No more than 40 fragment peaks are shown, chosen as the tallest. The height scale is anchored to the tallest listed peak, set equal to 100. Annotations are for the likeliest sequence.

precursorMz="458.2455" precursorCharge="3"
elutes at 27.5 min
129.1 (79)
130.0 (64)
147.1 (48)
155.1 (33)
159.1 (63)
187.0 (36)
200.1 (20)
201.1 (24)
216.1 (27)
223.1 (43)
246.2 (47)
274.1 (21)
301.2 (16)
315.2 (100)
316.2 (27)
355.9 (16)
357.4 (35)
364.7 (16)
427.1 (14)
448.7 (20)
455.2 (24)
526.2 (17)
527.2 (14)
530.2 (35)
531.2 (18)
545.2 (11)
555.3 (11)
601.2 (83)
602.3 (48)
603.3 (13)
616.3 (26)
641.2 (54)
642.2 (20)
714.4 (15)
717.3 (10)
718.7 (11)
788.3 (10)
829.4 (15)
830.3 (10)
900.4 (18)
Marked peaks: 147.1 y(1) +K, 315.2 y(3) +PA, 530.2 y(5) +SK, 601.2 y(6) +A, 714.4 y(7) +I, 357.4 y(7)(2+), 829.4 y(8) +D, 900.4 y(9) +A, 129.1 y(1)-H2O, 455.2 b(4)-H2O, 526.2 b(5)-H2O, 200.1 b(2) or y(2)-H2O, 201.1 y(2)-NH3 or y(6)(3+), 301.2 y(6)(2+) or y(9)(3+), 159.1 W immonium
Interpretation: QASWADIASKPAK - 99%
PTMs: none
Formula: C61H97N17O19
Intensity explained: 49%

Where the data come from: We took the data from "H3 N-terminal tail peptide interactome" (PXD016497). The material is from Xenopus laevis. Sample details: material: egg extract; extract: biotinylated H3.3 N-terminal tail peptide pull-down, streptavidin beads. The sample was digested using trypsin. The measurements used Orbitrap Fusion as the mass spectrometer and HCD for fragmentation. Fragment masses are of low resolution, good to about 0.5 m/z.